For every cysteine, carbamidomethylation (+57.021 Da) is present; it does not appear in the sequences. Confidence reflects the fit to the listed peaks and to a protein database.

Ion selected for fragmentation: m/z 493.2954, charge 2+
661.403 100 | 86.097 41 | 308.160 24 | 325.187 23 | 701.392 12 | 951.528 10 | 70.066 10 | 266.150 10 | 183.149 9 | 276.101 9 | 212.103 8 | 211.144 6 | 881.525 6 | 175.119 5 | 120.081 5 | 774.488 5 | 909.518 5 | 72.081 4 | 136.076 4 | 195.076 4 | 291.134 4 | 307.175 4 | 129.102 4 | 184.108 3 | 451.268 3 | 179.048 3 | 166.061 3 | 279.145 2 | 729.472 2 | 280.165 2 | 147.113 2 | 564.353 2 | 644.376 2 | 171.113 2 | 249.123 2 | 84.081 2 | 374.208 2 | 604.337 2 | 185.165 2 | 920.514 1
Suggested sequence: NPIPLYLR
Reliability: 99%
Theoretical neutral mass: 984.5757 Da | Mass error: +0.6 ppm | Share of listed intensity explained: 73% | Measured neutral mass: 984.576 Da | Order not fixed by the main ion series: N1-P2, Y6-L7
Matched peaks: Imm-P = 70.066, Imm-L/I = 86.097, Imm-Y = 136.076, y1 = 175.119, internal PI-CO = 183.149, a2 = 184.108, b2-NH3 = 195.076, internal PI = 211.144, b2 = 212.103, b3-H2O = 307.175, b3-NH3 = 308.160, b3 = 325.187, internal PLY = 374.208, y3 = 451.268, y4 = 564.353, y5-NH3 = 644.376, y5 = 661.403, y6 = 774.488

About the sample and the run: Organism of origin: Arabidopsis thaliana. Protease used: trypsin. The data come from Q Exactive HF. Fragment m/z values are singly charged equivalents where a charge could be assigned, and as recorded otherwise.